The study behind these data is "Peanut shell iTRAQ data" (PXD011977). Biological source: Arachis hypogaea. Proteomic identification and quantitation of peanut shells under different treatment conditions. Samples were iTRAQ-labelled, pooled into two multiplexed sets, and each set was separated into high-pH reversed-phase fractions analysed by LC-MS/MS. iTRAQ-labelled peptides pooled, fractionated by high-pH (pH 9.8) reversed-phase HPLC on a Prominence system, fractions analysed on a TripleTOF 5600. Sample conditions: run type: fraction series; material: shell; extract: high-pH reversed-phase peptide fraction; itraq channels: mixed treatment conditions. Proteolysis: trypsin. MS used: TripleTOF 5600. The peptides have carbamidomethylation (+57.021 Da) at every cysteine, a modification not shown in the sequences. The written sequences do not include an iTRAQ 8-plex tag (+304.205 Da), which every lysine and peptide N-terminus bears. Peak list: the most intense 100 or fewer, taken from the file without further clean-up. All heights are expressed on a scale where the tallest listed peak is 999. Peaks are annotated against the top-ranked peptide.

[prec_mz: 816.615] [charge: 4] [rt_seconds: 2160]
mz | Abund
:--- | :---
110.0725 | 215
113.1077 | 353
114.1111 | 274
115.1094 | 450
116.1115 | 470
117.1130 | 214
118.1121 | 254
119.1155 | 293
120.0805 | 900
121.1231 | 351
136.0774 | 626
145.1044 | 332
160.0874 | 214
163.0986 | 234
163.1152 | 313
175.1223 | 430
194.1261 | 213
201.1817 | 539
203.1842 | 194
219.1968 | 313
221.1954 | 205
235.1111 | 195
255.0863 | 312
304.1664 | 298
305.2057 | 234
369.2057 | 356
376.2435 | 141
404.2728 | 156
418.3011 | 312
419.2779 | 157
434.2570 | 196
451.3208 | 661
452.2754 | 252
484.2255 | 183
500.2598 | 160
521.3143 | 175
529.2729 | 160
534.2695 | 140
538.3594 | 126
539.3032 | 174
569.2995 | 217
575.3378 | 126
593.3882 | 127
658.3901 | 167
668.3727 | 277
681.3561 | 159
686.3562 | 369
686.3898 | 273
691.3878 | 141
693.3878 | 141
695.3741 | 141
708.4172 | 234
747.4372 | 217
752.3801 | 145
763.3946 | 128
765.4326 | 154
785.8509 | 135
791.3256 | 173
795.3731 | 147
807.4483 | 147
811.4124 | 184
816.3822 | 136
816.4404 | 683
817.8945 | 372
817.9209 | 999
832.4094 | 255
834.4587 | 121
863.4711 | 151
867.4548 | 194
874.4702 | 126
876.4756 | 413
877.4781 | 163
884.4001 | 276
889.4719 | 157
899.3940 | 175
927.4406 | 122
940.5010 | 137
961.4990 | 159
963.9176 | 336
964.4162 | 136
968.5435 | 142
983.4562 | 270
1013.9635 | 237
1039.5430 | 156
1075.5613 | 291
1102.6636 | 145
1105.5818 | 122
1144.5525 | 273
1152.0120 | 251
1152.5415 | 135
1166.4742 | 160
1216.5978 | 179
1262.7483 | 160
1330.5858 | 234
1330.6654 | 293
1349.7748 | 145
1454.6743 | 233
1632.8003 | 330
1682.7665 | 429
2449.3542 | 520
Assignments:
| m/z | ion |
|---|---|
| 110.0725 | Imm-H |
| 113.1077 | reporter ion |
| 114.1111 | reporter ion |
| 115.1094 | reporter ion |
| 116.1115 | reporter ion |
| 117.1130 | reporter ion |
| 118.1121 | reporter ion |
| 119.1155 | reporter ion |
| 136.0774 | Imm-Y |
| 175.1223 | y1 |
| 304.1664 | y2 |
| 452.2754 | b1 |
| 521.3143 | b2-H2O |
| 539.3032 | b2 |
| 658.3901 | a3 |
| 668.3727 | b3-H2O |
| 686.3898 | b3 |
| 899.3940 | y14(2+) |
| 961.4990 | b5 |
| 963.9176 | y15(2+) |
| 964.4162 | y15(2+) M+1 |
| 1075.5613 | b7 |
| 1152.0120 | y19(2+) |
| 1454.6743 | y11 |
| 1682.7665 | y13 |
Possible sequences:
1) FSFFQGGYVEDLDNQEHVEEERER	0.90
Molecular formula: C136[13C]7H207N38[15N]O49; Explained intensity: 28%; Source protein: 2-(3-amino-3-carboxypropyl)histidine synthase subunit 2 (Ahy_A07g037388, A0A445CIP2); Protein's organism: Arachis hypogaea; Observed mass: 3262.431 Da; Order not fixed by the main ion series: F4-Q5, Y8-V9, L12-D13, N14-R22